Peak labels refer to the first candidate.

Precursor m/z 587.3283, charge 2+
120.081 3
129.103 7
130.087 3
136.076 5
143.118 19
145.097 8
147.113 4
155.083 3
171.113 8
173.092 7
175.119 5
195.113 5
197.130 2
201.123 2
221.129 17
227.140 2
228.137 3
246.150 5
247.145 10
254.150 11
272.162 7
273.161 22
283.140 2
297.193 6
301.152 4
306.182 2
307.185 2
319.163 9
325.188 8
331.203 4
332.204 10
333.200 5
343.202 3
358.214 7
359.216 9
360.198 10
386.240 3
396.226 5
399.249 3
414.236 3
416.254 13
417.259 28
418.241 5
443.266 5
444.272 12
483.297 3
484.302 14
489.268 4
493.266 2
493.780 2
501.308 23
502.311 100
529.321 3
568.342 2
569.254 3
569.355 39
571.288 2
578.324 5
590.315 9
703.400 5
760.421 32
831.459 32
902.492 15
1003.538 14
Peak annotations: 147.113 -> y1 +K; 319.163 -> y3 +GD; 489.268 -> y5 +AV; 590.315 -> y6 +T; 703.400 -> y7 +L; 760.421 -> y8 +G; 831.459 -> y9 +A; 902.492 -> y10 +A; 1003.538 -> y11 +T; 171.113 -> b2 +GL; 272.162 -> b3 +T; 343.202 -> b4 +A; 414.236 -> b5 +A; 129.103 -> y1-H2O; 130.087 -> y1-NH3; 301.152 -> y3-H2O; 493.266 -> y11-H2O^2; 254.150 -> b3-H2O; 325.188 -> b4-H2O; 396.226 -> b5-H2O; 143.118 -> a2; 386.240 -> a5; 578.324 -> parent-H2O^2; 228.137 -> internal AVG
Peptide candidates: {"GLTAAGLTAVGDK": "99%"}
Precursor error: +1.7 ppm
Explained intensity: 34%
Bond coverage: 9 of 12
Residues the ladder does not order: G1-L2, A9-V10, G11-D12

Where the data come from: Digestion was done with trypsin. Instrument = LTQ Orbitrap Elite; fragmentation = HCD.